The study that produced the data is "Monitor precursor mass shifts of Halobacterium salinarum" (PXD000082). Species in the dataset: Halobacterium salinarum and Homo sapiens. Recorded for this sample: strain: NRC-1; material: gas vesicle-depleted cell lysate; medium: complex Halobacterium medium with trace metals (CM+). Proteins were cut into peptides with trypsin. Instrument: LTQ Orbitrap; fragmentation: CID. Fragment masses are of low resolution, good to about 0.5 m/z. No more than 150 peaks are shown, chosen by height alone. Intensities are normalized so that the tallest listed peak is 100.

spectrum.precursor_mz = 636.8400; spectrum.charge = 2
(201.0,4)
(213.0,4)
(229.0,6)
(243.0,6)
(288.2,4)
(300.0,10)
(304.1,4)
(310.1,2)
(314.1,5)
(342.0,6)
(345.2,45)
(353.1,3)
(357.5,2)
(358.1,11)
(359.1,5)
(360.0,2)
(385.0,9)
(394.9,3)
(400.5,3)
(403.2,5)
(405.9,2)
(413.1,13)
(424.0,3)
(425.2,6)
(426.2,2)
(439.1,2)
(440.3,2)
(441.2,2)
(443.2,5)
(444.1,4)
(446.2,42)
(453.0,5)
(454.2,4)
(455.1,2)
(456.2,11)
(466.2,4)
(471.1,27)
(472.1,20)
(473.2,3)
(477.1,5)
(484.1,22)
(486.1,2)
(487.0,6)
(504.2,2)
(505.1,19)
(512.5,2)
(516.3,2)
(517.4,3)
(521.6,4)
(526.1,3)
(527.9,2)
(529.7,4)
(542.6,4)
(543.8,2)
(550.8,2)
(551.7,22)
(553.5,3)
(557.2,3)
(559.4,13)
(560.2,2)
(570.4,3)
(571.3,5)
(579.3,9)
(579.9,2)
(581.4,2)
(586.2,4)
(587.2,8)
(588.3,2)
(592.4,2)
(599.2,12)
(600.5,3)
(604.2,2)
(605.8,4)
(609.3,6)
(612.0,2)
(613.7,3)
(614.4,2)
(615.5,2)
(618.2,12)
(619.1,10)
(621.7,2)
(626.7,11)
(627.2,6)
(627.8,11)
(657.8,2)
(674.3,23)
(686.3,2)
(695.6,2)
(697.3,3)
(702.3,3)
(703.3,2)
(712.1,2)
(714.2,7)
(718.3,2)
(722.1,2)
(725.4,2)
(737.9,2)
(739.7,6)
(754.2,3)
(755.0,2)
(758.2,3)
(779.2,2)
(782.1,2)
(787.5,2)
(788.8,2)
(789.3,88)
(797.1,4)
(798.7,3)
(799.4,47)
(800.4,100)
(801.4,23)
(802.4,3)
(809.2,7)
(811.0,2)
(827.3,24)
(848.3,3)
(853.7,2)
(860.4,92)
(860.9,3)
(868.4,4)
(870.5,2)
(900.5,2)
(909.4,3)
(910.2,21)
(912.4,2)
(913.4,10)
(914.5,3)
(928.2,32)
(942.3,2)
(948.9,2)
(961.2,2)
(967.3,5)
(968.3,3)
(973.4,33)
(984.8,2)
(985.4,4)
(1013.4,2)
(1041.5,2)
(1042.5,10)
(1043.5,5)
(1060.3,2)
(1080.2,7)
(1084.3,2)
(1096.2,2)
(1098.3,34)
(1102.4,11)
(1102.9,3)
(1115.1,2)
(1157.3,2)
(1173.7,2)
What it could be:
1. VAELADDITGLR (very likely, 90%)
Modifications: none; Formula: C54H93N15O20; Monoisotopic mass: 1271.6721 Da; Precursor mass error: -5.2 ppm; Share of listed intensity explained: 43%; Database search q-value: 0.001; Organism: Halobacterium salinarum; Neutral mass: 1271.665 Da; Stretches of unproven order: V1-A2, L11-R12
Ions assigned: 288.2: y2+ | 300.0: b3+ | 345.2: y3+ | 385.0: a4+ | 413.1: b4+ | 446.2: y4+ | 456.2: a5+ | 466.2: b5-H2O+ | 484.1: b5+ | 551.7: y10++ | 559.4: y5+ | 560.2: y5+ M+1 | 599.2: b6+ | 674.3: y6+ | 714.2: b7+ | 789.3: y7+ | 827.3: b8+ | 860.4: y8+ | 928.2: b9+ | 967.3: b10-H2O+ | 968.3: b10-H2O+ M+1 | 973.4: y9+ | 985.4: b10+ | 1102.4: y10+